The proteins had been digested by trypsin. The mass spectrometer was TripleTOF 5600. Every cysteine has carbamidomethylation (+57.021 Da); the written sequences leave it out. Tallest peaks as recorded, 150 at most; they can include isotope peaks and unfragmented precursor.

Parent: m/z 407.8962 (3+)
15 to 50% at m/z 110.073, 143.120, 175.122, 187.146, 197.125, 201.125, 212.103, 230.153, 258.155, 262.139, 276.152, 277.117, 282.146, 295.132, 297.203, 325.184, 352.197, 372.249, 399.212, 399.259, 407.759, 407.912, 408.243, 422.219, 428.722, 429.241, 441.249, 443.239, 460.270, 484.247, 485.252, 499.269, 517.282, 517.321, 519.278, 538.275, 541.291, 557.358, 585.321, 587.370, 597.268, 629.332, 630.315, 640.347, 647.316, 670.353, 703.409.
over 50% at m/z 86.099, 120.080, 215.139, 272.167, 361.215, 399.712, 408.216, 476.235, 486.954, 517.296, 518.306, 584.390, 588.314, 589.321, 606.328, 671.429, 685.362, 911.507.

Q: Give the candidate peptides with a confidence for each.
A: NPLPPSVGVVDK
ID confidence: 90%

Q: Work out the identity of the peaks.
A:
m/z 262.14: y_2
m/z 361.22: y_3
m/z 460.27: y_4
m/z 517.30: y_5
m/z 703.41: y_7
m/z 352.20: y_7++
m/z 212.10: b_2
m/z 325.18: b_3
m/z 606.33: b_6
m/z 588.31: b_6-H2O
m/z 282.15: internal PPS
m/z 86.10: Imm-L/I

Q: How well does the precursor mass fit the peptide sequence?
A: Expected m/z 407.8994; deviation -7.9 ppm.

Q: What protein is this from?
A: SERPINE1 mRNA-binding protein 1 (SERBP1, Q8NC51), residues 80 to 91.

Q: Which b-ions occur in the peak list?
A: b2, b3 and b6.